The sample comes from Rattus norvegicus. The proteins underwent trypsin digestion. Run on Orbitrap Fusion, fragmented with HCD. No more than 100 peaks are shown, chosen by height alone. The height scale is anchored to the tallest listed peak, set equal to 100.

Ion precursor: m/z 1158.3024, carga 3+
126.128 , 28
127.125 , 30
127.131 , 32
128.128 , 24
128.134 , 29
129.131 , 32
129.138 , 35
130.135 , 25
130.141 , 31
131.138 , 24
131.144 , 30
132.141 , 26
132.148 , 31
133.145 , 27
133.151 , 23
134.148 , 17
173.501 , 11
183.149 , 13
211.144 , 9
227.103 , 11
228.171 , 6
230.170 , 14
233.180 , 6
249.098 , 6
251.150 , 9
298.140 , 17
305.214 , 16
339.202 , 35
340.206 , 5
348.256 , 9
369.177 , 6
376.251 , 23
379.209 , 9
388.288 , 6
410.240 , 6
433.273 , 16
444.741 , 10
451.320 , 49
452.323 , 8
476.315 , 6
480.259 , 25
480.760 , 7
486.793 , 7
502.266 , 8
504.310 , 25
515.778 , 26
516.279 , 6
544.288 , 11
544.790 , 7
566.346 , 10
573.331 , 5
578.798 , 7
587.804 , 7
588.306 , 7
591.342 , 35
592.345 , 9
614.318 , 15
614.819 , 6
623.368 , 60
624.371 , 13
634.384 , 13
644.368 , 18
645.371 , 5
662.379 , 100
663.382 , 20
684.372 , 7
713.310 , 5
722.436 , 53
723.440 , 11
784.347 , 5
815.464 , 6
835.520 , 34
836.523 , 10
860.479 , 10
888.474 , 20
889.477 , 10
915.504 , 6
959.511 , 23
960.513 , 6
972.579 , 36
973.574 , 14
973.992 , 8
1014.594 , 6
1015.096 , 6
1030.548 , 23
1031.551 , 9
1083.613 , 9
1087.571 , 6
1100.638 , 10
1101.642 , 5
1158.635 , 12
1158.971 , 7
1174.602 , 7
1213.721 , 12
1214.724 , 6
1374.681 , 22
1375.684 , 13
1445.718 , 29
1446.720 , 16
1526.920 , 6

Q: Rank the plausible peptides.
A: (tmtpro)-AGASAPEAAGSAEAPLQYSLLLQHLVGDK(tmtpro), 0.99

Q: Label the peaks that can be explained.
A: 451.320 is y(1) | 566.346 is y(2) | 623.368 is y(3) | 722.436 is y(4) | 835.520 is y(5) | 972.579 is y(6) | 486.793 is y(6)(2+) | 1100.638 is y(7) | 1213.721 is y(8) | 1526.920 is y(11) | 1014.594 is y(15)(2+) | 376.251 is b(1) | 433.273 is b(2) | 504.310 is b(3) | 591.342 is b(4) | 662.379 is b(5) | 888.474 is b(7) | 959.511 is b(8) | 1030.548 is b(9) | 1087.571 is b(10) | 1174.602 is b(11) | 1374.681 is b(13) | 1445.718 is b(14) | 1083.613 is y(7)-NH3 | 573.331 is b(4)-H2O | 644.368 is b(5)-H2O | 348.256 is a(1) | 476.315 is a(3) | 634.384 is a(5) | 860.479 is a(7) | 183.149 is int(PL-CO) | 211.144 is int(PL) | 227.103 is int(PE) | 251.150 is int(HL) | 298.140 is int(APE) | 339.202 is int(PLQ) | 369.177 is int(APEA) | 379.209 is int(LQH) | 410.240 is int(APLQ) | 502.266 is int(PLQY) | 305.214 is intact tag | 126.128 is reporter ion | 127.125 is reporter ion | 127.131 is reporter ion | 128.128 is reporter ion | 128.134 is reporter ion | 129.131 is reporter ion | 129.138 is reporter ion | 130.135 is reporter ion | 130.141 is reporter ion | 131.138 is reporter ion | 131.144 is reporter ion | 132.141 is reporter ion | 132.148 is reporter ion | 133.145 is reporter ion | 133.151 is reporter ion | 134.148 is reporter ion | 340.206 is int(PLQ) iso1 | 452.323 is y(1) iso1 | 592.345 is b(4) iso1 | 624.371 is y(3) iso1 | 645.371 is b(5)-H2O iso1 | 663.382 is b(5) iso1 | 723.440 is y(4) iso1 | 836.523 is y(5) iso1 | 889.477 is b(7) iso1 | 960.513 is b(8) iso1 | 973.574 is y(6) iso1 | 1015.096 is y(15)(2+) iso1 | 1031.551 is b(9) iso1 | 1101.642 is y(7) iso1 | 1214.724 is y(8) iso1 | 1375.684 is b(13) iso1 | 1446.720 is b(14) iso1

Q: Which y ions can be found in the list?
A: y1, y2, y3, y4, y5, y6, y7, y8, y11 and y15.